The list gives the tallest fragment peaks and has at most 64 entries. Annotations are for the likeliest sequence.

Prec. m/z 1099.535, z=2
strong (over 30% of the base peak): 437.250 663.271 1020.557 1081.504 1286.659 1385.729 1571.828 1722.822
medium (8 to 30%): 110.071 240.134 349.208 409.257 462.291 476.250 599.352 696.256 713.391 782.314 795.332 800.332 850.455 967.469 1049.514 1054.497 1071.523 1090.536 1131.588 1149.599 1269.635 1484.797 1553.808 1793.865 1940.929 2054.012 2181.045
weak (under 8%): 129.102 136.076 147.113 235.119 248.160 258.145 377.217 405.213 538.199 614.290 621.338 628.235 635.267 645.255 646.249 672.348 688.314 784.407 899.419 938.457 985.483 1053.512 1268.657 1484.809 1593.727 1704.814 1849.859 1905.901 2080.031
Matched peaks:
ion	m/z
imm H	110.071
y1-H2O	129.102
y1	147.113
b3-H2O	240.134
y2	248.160
b3	258.145
y3	349.208
a4	377.217
b4	405.213
y4	462.291
b5	476.250
y5	599.352
y6	713.391
b8-H2O	795.332
y7	850.455
y9	1020.557
parent-H2O 2+	1090.536
y10-H2O	1131.588
y10	1149.599
y11-H2O	1268.657
y11-NH3	1269.635
y11	1286.659
y12	1385.729
y13	1484.797
y14-H2O	1553.808
y14	1571.828
y15-H2O	1704.814
y15	1722.822
y16	1793.865
b17	1849.859
y17	1940.929
y18	2054.012
Suggested sequence: GSLFAC[Trioxidation]SVVHEGLHNHLTTK (0.90)
Formula: C94H148N28O31S; Explained intensity: 64%; Backbone bonds with an ion: 17 of 19; Stretches of unproven order: G1-S2, G12-L13

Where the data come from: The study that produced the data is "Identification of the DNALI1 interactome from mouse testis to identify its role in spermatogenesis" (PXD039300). Taxon: Mus musculus. The sample: material: testis; genotype: wild type; treatment: anti-DNALI1 immunoprecipitation; extract: anti-DNALI1 immunoprecipitate; method: Orbitrap Fusion HCD DDA. Digestion enzyme: trypsin. Multiply charged fragments may be listed at their singly charged m/z, since the data were charge-deconvoluted.